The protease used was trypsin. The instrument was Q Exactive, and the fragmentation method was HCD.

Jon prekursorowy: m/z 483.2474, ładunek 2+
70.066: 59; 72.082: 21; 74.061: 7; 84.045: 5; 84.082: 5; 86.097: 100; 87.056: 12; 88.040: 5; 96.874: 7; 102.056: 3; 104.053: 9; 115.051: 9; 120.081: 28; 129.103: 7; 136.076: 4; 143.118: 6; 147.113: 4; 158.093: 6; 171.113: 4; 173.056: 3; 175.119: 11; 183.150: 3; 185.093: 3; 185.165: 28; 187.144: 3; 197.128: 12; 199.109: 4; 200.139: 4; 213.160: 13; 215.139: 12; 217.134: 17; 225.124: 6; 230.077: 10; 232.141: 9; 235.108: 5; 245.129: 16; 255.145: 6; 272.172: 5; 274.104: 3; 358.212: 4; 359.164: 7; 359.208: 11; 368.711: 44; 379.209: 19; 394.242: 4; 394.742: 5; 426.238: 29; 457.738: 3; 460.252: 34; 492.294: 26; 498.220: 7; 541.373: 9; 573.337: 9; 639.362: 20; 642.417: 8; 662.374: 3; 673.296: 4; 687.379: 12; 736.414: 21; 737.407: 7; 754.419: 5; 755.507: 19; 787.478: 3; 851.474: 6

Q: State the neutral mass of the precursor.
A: The calculation (m/z − 1.00728) × 2 returns 964.480 Da.

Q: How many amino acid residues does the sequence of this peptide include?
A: Peptide length = 9 residues.

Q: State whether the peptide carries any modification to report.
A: No modifications to list.

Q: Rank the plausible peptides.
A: GGDPFLFGR
Assignment confidence: good, 95%

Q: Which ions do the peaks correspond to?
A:
  70.066 immonium P
  86.097 immonium L/I
  87.056 a2
  88.040 immonium D
  115.051 b2
  120.081 immonium F
  158.093 y1-NH3
  173.056 int(GD)
  175.119 y1
  217.134 int(PF-CO)
  230.077 b3
  232.141 y2
  245.129 int(PF)
  358.212 int(PFL)
  368.711 y6²⁺
  379.209 y3
  492.294 y4
  639.362 y5
  736.414 y6

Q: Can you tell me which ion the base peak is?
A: Ion: immonium L/I. m/z: 86.097. Corresponds to the immonium ion of leucine or isoleucine.